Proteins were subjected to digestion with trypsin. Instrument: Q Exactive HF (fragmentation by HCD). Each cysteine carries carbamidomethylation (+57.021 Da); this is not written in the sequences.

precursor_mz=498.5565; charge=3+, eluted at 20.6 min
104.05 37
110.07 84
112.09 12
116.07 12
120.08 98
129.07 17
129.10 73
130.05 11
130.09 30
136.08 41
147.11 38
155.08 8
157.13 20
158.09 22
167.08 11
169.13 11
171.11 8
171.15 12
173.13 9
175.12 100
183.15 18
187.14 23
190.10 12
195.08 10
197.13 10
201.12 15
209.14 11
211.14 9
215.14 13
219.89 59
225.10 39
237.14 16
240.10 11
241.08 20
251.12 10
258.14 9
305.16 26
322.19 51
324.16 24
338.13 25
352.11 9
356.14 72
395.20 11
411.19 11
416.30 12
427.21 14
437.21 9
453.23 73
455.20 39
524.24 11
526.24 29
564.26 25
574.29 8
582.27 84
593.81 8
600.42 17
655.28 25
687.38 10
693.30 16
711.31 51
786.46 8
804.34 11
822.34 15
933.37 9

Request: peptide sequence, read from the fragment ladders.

Precursor m/z 498.5565, charge 3+, neutral mass 1492.648 Da.

y series, read from the C-terminus, starting from water plus a proton (19.018):
y1 175.12: +156.10 = R
y2 322.19: +147.07 = F
y3 453.23: +131.04 = M
y4 582.27: +129.04 = E
y5 711.31: +129.04 = E
End of the y ladder to MH+: 782.34 = a gap that this step does not resolve

b series, N-terminal residue first, counted from a proton (1.007):
b ion 356.14: +355.13 = a gap that this step does not resolve
b ion 455.20: +99.06 = V
b ion 526.24: +71.04 = A
b ion 655.28: +129.04 = E

Between the cleavages of b 655.28 and y 711.31, by the precursor mass: 128.07 = Q

Partial sequence: [355.13 Da]VAEQEEMFR.

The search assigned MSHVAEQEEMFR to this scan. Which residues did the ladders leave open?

- MSH: calculated 355.131, observed 355.13
Peptide mass: 1492.644 Da (calculated).

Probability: 99%
Peak labels:
104.05,Imm-M
110.07,Imm-H
112.09,Imm-R-NH3
120.08,Imm-F
158.09,y1-NH3
171.11,int. VA
175.12,y1
209.14,int. HV-CO
225.10,int. SH
237.14,int. HV
305.16,y2-NH3
322.19,y2
324.16,int. SHV
338.13,b3-H2O
356.14,b3
395.20,int. SHVA
411.19,y6-H2O++
427.21,a4
453.23,y3
455.20,b4
526.24,b5
564.26,y4-H2O
582.27,y4
655.28,b6
693.30,y5-H2O
711.31,y5
822.34,y6-NH3